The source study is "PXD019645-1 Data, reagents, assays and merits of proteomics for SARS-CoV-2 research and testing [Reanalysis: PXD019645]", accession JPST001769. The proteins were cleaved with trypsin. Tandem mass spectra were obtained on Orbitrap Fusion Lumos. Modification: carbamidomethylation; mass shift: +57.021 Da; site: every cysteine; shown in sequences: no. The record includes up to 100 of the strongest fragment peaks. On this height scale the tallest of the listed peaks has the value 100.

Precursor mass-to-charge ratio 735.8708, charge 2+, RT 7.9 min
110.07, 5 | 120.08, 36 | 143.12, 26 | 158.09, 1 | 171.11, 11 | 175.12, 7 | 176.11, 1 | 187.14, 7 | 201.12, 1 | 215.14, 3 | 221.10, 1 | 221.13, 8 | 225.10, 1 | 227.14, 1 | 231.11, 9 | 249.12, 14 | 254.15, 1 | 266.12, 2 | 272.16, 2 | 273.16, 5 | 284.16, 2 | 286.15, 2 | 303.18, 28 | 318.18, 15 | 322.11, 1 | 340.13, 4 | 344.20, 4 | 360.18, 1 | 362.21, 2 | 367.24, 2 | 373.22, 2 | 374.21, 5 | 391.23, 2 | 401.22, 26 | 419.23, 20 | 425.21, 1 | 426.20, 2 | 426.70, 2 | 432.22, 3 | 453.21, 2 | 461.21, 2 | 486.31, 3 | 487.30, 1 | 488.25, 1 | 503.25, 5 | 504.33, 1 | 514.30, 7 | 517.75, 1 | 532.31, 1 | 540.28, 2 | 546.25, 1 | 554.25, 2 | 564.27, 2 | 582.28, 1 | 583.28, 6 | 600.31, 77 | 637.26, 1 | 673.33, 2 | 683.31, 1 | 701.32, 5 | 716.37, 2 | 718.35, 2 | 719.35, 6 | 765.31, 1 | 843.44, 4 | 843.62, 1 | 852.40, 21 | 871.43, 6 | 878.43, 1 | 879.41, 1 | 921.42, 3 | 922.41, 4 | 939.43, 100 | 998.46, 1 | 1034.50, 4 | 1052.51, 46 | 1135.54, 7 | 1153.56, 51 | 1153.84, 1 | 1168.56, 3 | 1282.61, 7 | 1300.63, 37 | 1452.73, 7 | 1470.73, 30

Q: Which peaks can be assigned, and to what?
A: [(175.12, "y1"), (303.18, "y2"), (432.22, "y3"), (503.25, "y4"), (600.31, "y5"), (852.40, "y7"), (426.70, "y7^2"), (939.43, "y8"), (1052.51, "y9"), (1153.56, "y10"), (1300.63, "y11"), (171.11, "b2"), (318.18, "b3"), (419.23, "b4"), (532.31, "b5"), (871.43, "b8"), (1168.56, "b11"), (158.09, "y1-NH3"), (286.15, "y2-NH3"), (583.28, "y5-NH3"), (360.18, "y6-H2O^2"), (921.42, "y8-H2O"), (922.41, "y8-NH3"), (461.21, "y8-H2O^2"), (1034.50, "y9-H2O"), (517.75, "y9-H2O^2"), (1135.54, "y10-H2O"), (1282.61, "y11-H2O"), (401.22, "b4-H2O"), (514.30, "b5-H2O"), (716.37, "b7-H2O"), (143.12, "a2"), (391.23, "a4"), (843.44, "a8"), (1470.73, "p"), (187.14, "internal TI-CO"), (201.12, "internal IS"), (215.14, "internal TI"), (221.13, "internal FT-CO"), (231.11, "internal FT-H2O"), (249.12, "internal FT"), (322.11, "internal SDH-H2O"), (340.13, "internal SDH"), (344.20, "internal IFT-H2O"), (362.21, "internal IFT"), (426.20, "internal PAEQ"), (453.21, "internal ISDH"), (110.07, "immonium H"), (120.08, "immonium F")]

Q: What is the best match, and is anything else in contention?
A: {"GIFTISDHPAEQR": "99%"}

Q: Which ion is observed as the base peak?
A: At m/z 939.43 the ion is y8, which denotes the last 8 residues (SDHPAEQR), charge 1+.

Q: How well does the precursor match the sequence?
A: The theoretical m/z is 735.8704, which gives an error of +0.5 ppm.

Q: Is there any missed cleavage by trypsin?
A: No site was missed.

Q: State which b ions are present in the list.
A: b2, b3, b4, b5, b8 and b11.